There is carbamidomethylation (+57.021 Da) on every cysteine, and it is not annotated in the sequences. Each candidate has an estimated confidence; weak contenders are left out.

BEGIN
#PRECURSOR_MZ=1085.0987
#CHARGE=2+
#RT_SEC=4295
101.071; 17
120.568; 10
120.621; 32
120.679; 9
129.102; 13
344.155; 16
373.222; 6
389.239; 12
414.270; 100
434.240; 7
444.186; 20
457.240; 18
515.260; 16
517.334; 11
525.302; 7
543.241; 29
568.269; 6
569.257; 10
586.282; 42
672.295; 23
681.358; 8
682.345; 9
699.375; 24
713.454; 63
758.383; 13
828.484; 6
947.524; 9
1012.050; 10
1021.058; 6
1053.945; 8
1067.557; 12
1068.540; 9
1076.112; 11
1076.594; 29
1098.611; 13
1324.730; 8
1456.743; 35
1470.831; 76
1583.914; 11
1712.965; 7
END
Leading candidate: NTQLEIPFKGNVDPVKLEK (prob. 99%)
PTMs: none
Chemical formula: C98H161N25O30
Calculated mass: 2168.1841 Da
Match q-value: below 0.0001
Observed mass: 2168.183 Da
Residues the ladder does not order: N1-Q3, P7-K9, G10-V12, P14-V15
Fragment matches:
imm Q 101.071
y1-H2O 129.102
b3 344.155
internal PFK 373.222
y3 389.239
b4 457.240
y4 517.334
b5-H2O 568.269
b5-NH3 569.257
b5 586.282
b6-H2O 681.358
b6-NH3 682.345
b6 699.375
y6 713.454
y7 828.484
b17^2 947.524
b18^2 1012.050
precursor-NH3^2 1076.594
y10 1098.611
b13 1456.743
y13 1470.831
y14 1583.914
y15 1712.965

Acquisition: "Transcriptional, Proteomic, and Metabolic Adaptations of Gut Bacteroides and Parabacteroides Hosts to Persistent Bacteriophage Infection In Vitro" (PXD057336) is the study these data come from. The sample was digested using trypsin. Instrument = Orbitrap Exploris 480; fragmentation = HCD.